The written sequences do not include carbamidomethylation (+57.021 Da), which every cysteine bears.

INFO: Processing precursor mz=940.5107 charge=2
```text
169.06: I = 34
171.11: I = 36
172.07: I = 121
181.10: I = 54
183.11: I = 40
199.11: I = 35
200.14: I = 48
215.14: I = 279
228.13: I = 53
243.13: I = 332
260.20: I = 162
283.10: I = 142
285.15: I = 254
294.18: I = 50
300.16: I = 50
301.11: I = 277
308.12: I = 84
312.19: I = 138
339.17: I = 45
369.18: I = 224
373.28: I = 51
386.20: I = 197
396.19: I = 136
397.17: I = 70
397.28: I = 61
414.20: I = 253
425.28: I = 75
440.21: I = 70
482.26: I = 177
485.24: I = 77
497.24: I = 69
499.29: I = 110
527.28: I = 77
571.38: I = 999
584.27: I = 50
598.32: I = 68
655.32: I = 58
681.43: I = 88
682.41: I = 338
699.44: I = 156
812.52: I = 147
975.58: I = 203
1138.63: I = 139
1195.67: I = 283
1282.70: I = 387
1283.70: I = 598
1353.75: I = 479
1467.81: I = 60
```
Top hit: LEGNLASGYYIQPTLLK, 0.99
Modifications: none | Molecular formula: C87H138N20O26 | Theoretical neutral mass: 1879.0091 Da | Bonds covered: 12 of 16 | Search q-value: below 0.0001
Fragment ions: 171.11 (int PT-CO) | 172.07 (int GN) | 181.10 (int PT-H2O) | 199.11 (int PT) | 200.14 (int NL-CO) | 215.14 (a2+) | 228.13 (int NL) | 243.13 (b2+) | 260.20 (y2+) | 283.10 (int EGN-H2O) | 285.15 (int GNL) | 294.18 (int PTL-H2O) | 300.16 (b3+) | 301.11 (int EGN) | 308.12 (int SGY) | 312.19 (int PTL) | 373.28 (y3+) | 386.20 (a4+) | 396.19 (b4-H2O+) | 397.17 (b4-NH3+) | 414.20 (b4+) | 425.28 (int PTLL) | 497.24 (int GYYI) | 499.29 (a5+) | 527.28 (b5+) | 571.38 (y5+) | 598.32 (b6+) | 681.43 (y6-H2O+) | 682.41 (y6-NH3+) | 699.44 (y6+) | 812.52 (y7+) | 975.58 (y8+) | 1195.67 (y10+) | 1282.70 (y11+) | 1283.70 (y11+ M+1) | 1353.75 (y12+)

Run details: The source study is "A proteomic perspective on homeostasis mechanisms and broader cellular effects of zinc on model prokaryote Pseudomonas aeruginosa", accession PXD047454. The sample under study is from Pseudomonas aeruginosa PAO1. Conditions of this sample: material: cells; medium: M9 minimal medium; time: 16 h (mid-log phase). Protein digestion was performed with trypsin. The measurements were made on Q Exactive.